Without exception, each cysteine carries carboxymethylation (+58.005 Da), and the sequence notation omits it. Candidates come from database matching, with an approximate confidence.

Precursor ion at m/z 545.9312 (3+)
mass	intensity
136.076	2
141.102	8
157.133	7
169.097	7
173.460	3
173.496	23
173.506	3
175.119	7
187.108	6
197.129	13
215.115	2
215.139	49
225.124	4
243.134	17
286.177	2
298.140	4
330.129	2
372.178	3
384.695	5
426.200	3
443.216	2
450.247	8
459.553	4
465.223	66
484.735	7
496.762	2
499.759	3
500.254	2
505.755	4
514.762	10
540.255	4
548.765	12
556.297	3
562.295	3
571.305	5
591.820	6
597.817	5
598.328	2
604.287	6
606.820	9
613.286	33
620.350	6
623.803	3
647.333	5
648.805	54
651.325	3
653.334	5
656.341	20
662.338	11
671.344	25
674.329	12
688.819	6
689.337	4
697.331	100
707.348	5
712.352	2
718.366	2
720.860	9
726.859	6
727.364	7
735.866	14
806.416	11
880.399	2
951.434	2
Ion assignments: 175.119 y1 | 384.695 y5++ | 484.735 y7++ | 548.765 y8++ | 613.286 y9++ | 648.805 y10++ | 697.331 y11++ | 465.223 y11+++ | 243.134 b2 | 880.399 y6-NH3 | 951.434 y7-NH3 | 688.819 y11-NH3++ | 225.124 b2-H2O | 215.139 a2 | 540.255 prec-NH3+++ | 141.102 internal PA-CO | 169.097 internal PA | 298.140 internal PAE | 426.200 internal PAEQ | 136.076 immonium Y
First choice: ELPAEQAEYCIRR (very strong, 99%)
Modified residues: only the fixed ones
Elemental formula: C69H110N20O24S
Explained intensity: 58%
Cleavages seen: 7 of 12
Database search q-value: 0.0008
Neutral mass: 1634.772 Da
Order taken from the database: E1-L2, A7-E8, Y9-R12

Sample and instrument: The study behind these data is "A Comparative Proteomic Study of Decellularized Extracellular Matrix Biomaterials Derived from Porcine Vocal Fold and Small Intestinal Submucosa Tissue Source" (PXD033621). Sample: Sus scrofa. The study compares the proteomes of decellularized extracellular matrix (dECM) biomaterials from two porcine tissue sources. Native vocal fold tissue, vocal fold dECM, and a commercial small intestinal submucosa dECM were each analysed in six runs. The sample: material: vocal fold; treatment: native (not decellularized). Digest: trypsin. Measurements were performed with Orbitrap Fusion as the instrument.